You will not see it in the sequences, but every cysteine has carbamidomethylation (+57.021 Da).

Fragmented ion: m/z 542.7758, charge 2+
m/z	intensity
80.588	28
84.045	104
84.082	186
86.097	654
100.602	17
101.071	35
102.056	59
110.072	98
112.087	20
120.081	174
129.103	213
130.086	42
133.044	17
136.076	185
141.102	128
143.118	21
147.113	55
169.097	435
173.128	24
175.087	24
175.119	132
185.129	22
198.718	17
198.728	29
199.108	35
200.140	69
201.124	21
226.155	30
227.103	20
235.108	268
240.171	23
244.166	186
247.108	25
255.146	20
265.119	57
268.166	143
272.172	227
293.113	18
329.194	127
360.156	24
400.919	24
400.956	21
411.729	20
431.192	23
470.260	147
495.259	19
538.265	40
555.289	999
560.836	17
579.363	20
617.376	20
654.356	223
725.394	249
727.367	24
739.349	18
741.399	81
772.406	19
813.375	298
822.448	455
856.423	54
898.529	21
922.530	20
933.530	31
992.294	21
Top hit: DFPAVPEGPR
Match probability: 0.99
Chemical formula: C49H73N13O15
Calculated mass: 1083.5349 Da
Precursor error: +2.0 ppm
Intensity explained: 61%
Bonds covered: 7 of 9
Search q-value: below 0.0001
Precursor neutral mass: 1083.537 Da
Stretches of unproven order: D1-F2, P6-E7
Assigned peaks: 84.045: imm(E-H2O) | 102.056: imm(E) | 112.087: imm(R-NH3) | 120.081: imm(F) | 141.102: internal-PA-CO | 169.097: internal-PA | 175.119: y1 | 199.108: internal-PE-CO | 227.103: internal-PE | 235.108: a2 | 255.146: y2-NH3 | 268.166: internal-PAV | 272.172: y2 | 329.194: y3 | 360.156: b3 | 411.729: y8++ | 431.192: b4 | 538.265: y5-NH3 | 555.289: y5 | 654.356: y6 | 725.394: y7 | 813.375: b8 | 822.448: y8

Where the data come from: Species: Schistosoma mansoni. Sample details: material: esophageal fragment; time: adult, 45 days after mouse infection. Digested with trypsin.